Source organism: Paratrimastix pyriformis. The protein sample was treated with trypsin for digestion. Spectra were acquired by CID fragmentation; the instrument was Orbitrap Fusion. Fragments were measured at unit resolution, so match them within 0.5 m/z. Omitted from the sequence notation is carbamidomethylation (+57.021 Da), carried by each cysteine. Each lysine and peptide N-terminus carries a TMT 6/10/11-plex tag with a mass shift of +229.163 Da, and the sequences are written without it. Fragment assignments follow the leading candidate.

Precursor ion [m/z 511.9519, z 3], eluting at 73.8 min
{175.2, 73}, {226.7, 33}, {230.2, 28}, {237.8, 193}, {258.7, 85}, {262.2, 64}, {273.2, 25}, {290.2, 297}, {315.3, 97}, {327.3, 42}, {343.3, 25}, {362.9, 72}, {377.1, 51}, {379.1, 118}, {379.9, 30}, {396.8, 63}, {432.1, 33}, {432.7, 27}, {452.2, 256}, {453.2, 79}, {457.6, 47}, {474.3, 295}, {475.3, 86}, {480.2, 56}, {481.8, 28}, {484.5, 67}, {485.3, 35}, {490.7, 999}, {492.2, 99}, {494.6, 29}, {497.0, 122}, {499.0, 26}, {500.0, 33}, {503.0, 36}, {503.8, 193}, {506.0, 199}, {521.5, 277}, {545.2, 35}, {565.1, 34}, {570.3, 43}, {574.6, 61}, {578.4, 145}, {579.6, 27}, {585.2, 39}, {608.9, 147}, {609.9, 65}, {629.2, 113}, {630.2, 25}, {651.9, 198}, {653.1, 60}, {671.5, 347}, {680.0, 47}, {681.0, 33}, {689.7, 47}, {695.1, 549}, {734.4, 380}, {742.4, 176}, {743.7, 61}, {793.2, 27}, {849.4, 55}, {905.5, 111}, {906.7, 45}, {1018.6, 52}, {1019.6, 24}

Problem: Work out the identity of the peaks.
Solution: 175.2: y1 +R, 379.1: y3 +GM(+15.99), 258.7: y4++ +H, 629.2: y5 +I, 396.8: y6++ +Y, 343.3: b1 +L, 570.3: b4 +GLG, 671.5: b5 +T, 742.4: b6 +A, 905.5: b7 +Y, 1018.6: b8 +I, 578.4: b9++ +H, 315.3: y5++ or a1, 506.0: prec-H2O+++, 379.9: y3 isotope, 630.2: y5 isotope, 906.7: b7 isotope, 1019.6: b8 isotope

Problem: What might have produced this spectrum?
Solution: LGLGTAYIHGM(+15.99)R [0.99]